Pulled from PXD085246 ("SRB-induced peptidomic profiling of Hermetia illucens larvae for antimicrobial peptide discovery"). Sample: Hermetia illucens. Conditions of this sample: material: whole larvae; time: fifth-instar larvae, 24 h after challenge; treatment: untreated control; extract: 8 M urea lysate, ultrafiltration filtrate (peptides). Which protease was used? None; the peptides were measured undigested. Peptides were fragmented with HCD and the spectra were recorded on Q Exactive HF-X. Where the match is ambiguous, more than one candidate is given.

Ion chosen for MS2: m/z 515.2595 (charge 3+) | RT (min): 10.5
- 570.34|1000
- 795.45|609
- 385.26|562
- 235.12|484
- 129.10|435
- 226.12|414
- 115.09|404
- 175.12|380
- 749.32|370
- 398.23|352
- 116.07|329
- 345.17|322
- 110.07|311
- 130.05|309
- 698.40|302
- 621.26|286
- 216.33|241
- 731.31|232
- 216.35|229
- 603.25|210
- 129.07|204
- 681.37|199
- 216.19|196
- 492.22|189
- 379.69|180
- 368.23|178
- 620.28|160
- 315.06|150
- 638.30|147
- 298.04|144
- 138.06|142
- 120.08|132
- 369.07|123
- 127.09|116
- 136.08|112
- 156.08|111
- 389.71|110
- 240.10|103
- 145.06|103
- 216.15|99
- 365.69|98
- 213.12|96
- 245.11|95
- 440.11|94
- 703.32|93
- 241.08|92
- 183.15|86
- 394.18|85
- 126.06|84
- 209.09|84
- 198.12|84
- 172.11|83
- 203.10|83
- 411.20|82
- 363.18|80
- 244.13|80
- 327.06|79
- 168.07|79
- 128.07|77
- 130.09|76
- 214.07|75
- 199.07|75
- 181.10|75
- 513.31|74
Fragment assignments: Imm-H (110.07) | y1+ (175.12) | internal-PQ-CO (198.12) | internal-PQ (226.12) | b2+ (235.12) | b3-H2O+ (345.17) | b3+ (363.18) | y3-NH3+ (368.23) | y3+ (385.26) | y7-NH3++ (389.71) | y7++ (398.23) | internal-QPQG (411.20) | b4+ (492.22) | y4+ (513.31) | y5+ (570.34) | b5-H2O+ (603.25) | b11-NH3++ (620.28) | b5+ (621.26) | y6-NH3+ (681.37) | y6+ (698.40) | b6-H2O+ (731.31) | b6+ (749.32) | y7+ (795.45)
Sequences that fit:
* HPQEEQPQGQPIR [99%]
Modifications: none
Molecular formula: C65H102N22O22
Intensity explained: 55%
Backbone bonds with an ion: 10 of 12
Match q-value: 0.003
From protein: Uncharacterized protein (HERILL_LOCUS5467, A0A7R8ULW8)
Location: 112-124
Measured neutral mass: 1542.757 Da